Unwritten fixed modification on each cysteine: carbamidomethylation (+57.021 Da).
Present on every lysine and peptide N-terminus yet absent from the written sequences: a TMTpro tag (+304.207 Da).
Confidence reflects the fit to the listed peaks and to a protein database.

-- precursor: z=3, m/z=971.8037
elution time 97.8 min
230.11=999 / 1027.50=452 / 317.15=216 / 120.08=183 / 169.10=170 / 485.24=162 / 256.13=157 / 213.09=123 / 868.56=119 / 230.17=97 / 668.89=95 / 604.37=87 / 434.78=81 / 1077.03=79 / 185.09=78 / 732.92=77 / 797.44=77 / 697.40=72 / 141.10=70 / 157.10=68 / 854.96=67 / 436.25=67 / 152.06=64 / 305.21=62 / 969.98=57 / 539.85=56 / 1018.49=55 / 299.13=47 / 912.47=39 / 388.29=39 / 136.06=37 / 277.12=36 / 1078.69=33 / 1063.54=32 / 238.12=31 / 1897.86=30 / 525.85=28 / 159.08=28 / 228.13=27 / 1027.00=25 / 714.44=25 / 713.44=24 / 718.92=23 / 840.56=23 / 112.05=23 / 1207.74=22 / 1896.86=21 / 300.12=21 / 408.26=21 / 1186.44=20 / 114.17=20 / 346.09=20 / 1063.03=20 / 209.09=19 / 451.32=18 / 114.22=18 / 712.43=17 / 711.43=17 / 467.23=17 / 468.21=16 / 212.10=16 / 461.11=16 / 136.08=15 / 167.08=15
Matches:
#1 MKPIEEGAEDDDDVFEPASPN (near certain)
PTMs: only the fixed ones
Molecular formula: C113[13C]14H195N25[15N]4O46S
Calculated monoisotopic mass: 2912.3883 Da
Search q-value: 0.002
From protein: Popeye domain-containing protein 1 (POPDC1, Q8NE79)
Observed mass: 2912.389 Da
Order not shown by the fragments: P3-I4, F15-E16, P17-A18, P20-N21
Fragment annotation: 230.11 is y2, 317.15 is y3, 485.24 is y5, 436.25 is b1, 868.56 is b2, 434.78 is b2²⁺, 1078.69 is b4, 539.85 is b4²⁺, 1207.74 is b5, 604.37 is b5²⁺, 668.89 is b6²⁺, 697.40 is b7²⁺, 732.92 is b8²⁺, 797.44 is b9²⁺, 854.96 is b10²⁺, 912.47 is b11²⁺, 969.98 is b12²⁺, 1027.50 is b13²⁺, 1077.03 is b14²⁺, 212.10 is y2-H2O, 213.09 is y2-NH3, 299.13 is y3-H2O, 300.12 is y3-NH3, 467.23 is y5-H2O, 468.21 is y5-NH3, 1018.49 is b13-H2O²⁺, 408.26 is a1, 840.56 is a2, 141.10 is int. PA-CO, 157.10 is int. SP-CO, 159.08 is int. AS, 167.08 is int. SP-H2O, 169.10 is int. PA, 185.09 is int. SP, 238.12 is int. PAS-H2O, 256.13 is int. PAS, 277.12 is int. FE, 346.09 is int. DDD, 461.11 is int. DDDD, 120.08 is imm(F), 305.21 is tag ion

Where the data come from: Origin (species): Homo sapiens. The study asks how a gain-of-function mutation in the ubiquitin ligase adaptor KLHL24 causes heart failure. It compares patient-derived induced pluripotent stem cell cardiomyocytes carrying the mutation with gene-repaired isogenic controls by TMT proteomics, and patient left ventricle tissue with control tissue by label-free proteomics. For digestion, trypsin was used. MS2 spectra: HCD, acquired on Orbitrap Exploris 480.